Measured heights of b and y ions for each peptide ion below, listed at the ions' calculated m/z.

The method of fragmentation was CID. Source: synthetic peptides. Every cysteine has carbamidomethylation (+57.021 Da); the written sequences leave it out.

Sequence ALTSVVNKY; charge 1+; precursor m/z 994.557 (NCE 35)
286.176	6 (b3)
310.176	10 (y2)
373.208	3 (b4)
424.219	60 (y3)
472.277	46 (b5)
523.287	91 (y4)
571.345	58 (b6)
622.356	32 (y5)
685.388	46 (b7)
709.388	37 (y6)
810.436	59 (y7)
813.483	100 (b8)
923.520	6 (y8)

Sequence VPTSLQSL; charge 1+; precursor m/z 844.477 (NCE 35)
298.176	3 (b3)
347.193	5 (y3)
385.208	9 (b4)
460.277	5 (y4)
498.292	42 (b5)
547.309	4 (y5)
626.351	100 (b6)
648.356	6 (y6)
713.383	41 (b7)
745.409	32 (y7)

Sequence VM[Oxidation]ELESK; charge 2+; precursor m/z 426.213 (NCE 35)
147.113	7 (y1)
234.145	50 (y2)
247.111	21 (b2)
363.187	7 (y3)
376.154	27 (b3)
476.271	14 (y4)
489.238	8 (b4)
605.314	100 (y5)
618.280	31 (b5)
705.312	8 (b6)
752.349	26 (y6)

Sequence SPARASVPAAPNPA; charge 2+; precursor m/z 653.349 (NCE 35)
187.108	4 (y2)
301.151	2 (y3)
398.203	36 (y4)
412.230	2 (b4)
454.751	2 (b10++)
469.241	9 (y5)
483.267	2 (b5)
503.277	1 (b11++)
525.788	1 (y11++)
540.278	3 (y6)
560.299	7 (b12++)
561.307	2 (y12++)
570.299	5 (b6)
608.825	32 (b13++)
609.833	10 (y13++)
637.330	100 (y7)
669.368	100 (b7)
736.399	4 (y8)
837.458	12 (b9)
894.468	2 (y10)
908.495	79 (b10)
1119.591	20 (b12)

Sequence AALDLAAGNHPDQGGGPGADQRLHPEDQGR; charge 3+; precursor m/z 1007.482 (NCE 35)
360.199	33 (y3)
371.193	5 (b4)
467.741	2 (b10++)
475.226	5 (y4)
476.236	2 (y8++)
484.277	5 (b5)
554.286	3 (y9++)
555.314	5 (b6)
604.269	1 (y5)
618.316	96 (y10++)
626.351	3 (b7)
666.321	1 (b14++)
675.829	4 (y11++)
683.372	5 (b8)
701.321	25 (y6)
711.348	3 (y12++)
771.868	3 (b17++)
788.385	11 (y14++)
797.415	4 (b9)
800.379	2 (b18++)
816.896	9 (y15++)
838.380	9 (y7)
845.406	10 (y16++)
873.917	16 (y17++)
893.411	5 (b20++)
934.474	35 (b10)
937.946	71 (y18++)
951.464	8 (y8)
957.440	2 (b21++)
995.460	6 (y19++)
1031.527	2 (b11)
1035.491	16 (b22++)
1043.986	100 (y20++)
1092.033	8 (b23++)
1112.516	30 (y21++)
1146.554	45 (b12)
1160.562	37 (b24++)
1169.537	13 (y22++)
1198.048	58 (y23++)
1209.089	3 (b25++)
1233.566	55 (y24++)
1235.624	20 (y10)
1269.085	41 (y25++)
1273.610	10 (b26++)
1274.612	13 (b13)
1325.627	7 (y26++)
1331.634	90 (b14)
1383.140	9 (y27++)
1388.655	4 (b15)
1423.664	3 (b29++)
1439.682	2 (y28++)
1445.677	3 (b16)
1475.201	2 (y29++)
1670.788	2 (b19)
1785.815	24 (b20)
1874.885	2 (y18)

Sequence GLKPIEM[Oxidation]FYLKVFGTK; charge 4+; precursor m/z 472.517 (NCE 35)
171.113	3 (b2)
305.182	1 (y3)
319.697	2 (b6++)
393.215	3 (b7++)
396.261	2 (b4)
417.227	4 (y10+++)
452.250	3 (y4)
460.241	3 (y11+++)
509.345	3 (b5)
530.286	6 (y13+++)
551.319	9 (y5)
572.985	100 (y14+++)
625.336	13 (y10++)
638.387	2 (b6)
668.870	1 (b11++)
689.857	4 (y11++)
718.405	1 (b12++)

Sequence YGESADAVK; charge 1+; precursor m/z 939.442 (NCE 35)
317.218	47 (y3)
350.135	21 (b3)
432.245	26 (y4)
437.167	19 (b4)
503.282	19 (y5)
508.204	20 (b5)
590.314	94 (y6)
623.231	54 (b6)
694.268	70 (b7)
719.357	24 (y7)
776.378	16 (y8)
793.336	100 (b8)

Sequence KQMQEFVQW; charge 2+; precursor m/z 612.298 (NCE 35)
205.097	26 (y1)
257.161	1 (b2)
333.156	35 (y2)
388.201	5 (b3)
396.689	2 (b6++)
432.224	14 (y3)
446.223	14 (b7++)
510.253	25 (b8++)
516.260	9 (b4)
579.293	13 (y4)
645.302	17 (b5)
708.335	7 (y5)
792.371	24 (b6)
836.394	5 (y6)
891.439	81 (b7)
967.434	4 (y7)
1019.498	100 (b8)

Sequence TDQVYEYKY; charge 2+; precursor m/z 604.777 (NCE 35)
182.081	20 (y1)
217.082	13 (b2)
310.176	37 (y2)
345.140	27 (b3)
383.176	2 (y5++)
432.711	16 (y6++)
444.209	51 (b4)
473.239	39 (y3)
496.740	29 (y7++)
514.240	46 (b8++)
554.253	3 (y8++)
736.315	31 (b6)
765.345	100 (y5)
864.414	37 (y6)
899.378	60 (b7)
992.472	33 (y7)
1027.473	58 (b8)
1107.499	1 (y8)

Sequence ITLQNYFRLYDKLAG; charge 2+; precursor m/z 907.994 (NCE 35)
388.255	6 (y4)
456.282	2 (b4)
503.282	3 (y5)
518.782	1 (b8++)
570.325	2 (b5)
575.324	2 (b9++)
623.335	5 (y10++)
666.346	3 (y6)
680.356	2 (y11++)
714.370	6 (b11++)
733.388	3 (b6)
744.386	5 (y12++)
778.417	14 (b12++)
779.430	3 (y7)
800.928	8 (y13++)
834.959	100 (b13++)
851.452	5 (y14++)
870.478	37 (b14++)
880.456	3 (b7)
935.531	4 (y8)
1036.557	13 (b8)
1082.599	6 (y9)
1149.641	14 (b9)
1245.663	3 (y10)
1312.705	22 (b10)
1359.706	4 (y11)
1427.732	29 (b11)
1555.827	2 (b12)

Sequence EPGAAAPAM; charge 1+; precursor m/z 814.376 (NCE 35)
318.148	40 (y3)
389.185	25 (y4)
426.198	5 (b5)
460.222	4 (y5)
497.235	100 (b6)
588.281	5 (y7)
594.288	4 (b7)
665.325	15 (b8)

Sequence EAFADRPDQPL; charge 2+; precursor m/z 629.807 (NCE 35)
201.087	3 (b2)
229.155	59 (y2)
345.664	9 (b6++)
348.155	3 (b3)
357.213	4 (y3)
419.193	3 (b4)
451.704	5 (b8++)
456.233	6 (y8++)
472.240	3 (y4)
515.733	11 (b9++)
529.767	22 (y9++)
534.219	6 (b5)
564.259	36 (b10++)
565.285	32 (y10++)
569.293	23 (y5)
690.321	17 (b6)
725.394	13 (y6)
787.373	1 (b7)
840.421	19 (y7)
902.400	30 (b8)
911.458	16 (y8)
1030.459	100 (b9)
1058.526	8 (y9)